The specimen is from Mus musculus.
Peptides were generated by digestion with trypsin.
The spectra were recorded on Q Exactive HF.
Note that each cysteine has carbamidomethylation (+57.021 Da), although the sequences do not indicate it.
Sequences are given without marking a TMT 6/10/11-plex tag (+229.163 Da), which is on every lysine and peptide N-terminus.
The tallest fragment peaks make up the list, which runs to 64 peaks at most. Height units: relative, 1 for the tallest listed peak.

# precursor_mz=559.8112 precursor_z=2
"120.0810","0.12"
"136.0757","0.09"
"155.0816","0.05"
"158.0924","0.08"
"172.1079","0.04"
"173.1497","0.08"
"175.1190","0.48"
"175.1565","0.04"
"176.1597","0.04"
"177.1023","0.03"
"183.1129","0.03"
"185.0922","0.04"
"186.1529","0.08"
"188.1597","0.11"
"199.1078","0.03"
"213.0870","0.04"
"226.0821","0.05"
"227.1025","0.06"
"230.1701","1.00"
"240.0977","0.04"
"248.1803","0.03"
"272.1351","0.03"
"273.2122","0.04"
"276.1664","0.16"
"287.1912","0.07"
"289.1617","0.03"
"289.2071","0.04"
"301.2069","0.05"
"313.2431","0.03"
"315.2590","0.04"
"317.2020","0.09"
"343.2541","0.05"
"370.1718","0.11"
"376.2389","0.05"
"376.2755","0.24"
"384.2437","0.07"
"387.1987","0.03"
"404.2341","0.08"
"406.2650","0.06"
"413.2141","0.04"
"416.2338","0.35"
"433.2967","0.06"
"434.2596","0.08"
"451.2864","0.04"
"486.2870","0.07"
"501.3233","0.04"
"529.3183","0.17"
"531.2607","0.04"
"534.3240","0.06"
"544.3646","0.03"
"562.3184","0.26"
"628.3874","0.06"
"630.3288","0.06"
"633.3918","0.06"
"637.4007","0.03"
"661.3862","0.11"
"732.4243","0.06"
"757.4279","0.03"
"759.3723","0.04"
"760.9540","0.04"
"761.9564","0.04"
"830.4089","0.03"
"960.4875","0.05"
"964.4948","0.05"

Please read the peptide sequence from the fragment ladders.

The 2+ precursor ion, m/z 559.8112, has neutral mass 1117.608 Da.

Start at 1.007 (a proton) and follow the b series from the N-terminus:
b1 287.1912: +286.1839 = G with the terminal +229.16
b2 434.2596: +147.0684 = F
b3 562.3184: +128.0588 = Q
b4 661.3862: +99.0678 = V
b5 732.4243: +71.0381 = A
What remains between the final b ion and the whole peptide (MH+, less water)? 368.18 = a gap that this step does not resolve

Reading, N- to C-terminus: GFQVA(368.18 Da) (unresolved stretches are given as masses).

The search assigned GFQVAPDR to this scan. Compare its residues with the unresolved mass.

368.18: PDR, 368.181 by calculation
Calculated mass 1117.608 Da; observed 1117.608 Da.

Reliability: 99%
Assigned peaks: imm. F at 120.0810, y1-17 at 158.0924, y1 at 175.1190, whole tag at 230.1701, y2-18 at 272.1351, b1 at 287.1912, y3-17 at 370.1718, y3 at 387.1987, a2 at 406.2650, b2 at 434.2596, a3 at 534.3240, b3 at 562.3184, a4 at 633.3918, b4 at 661.3862, b5 at 732.4243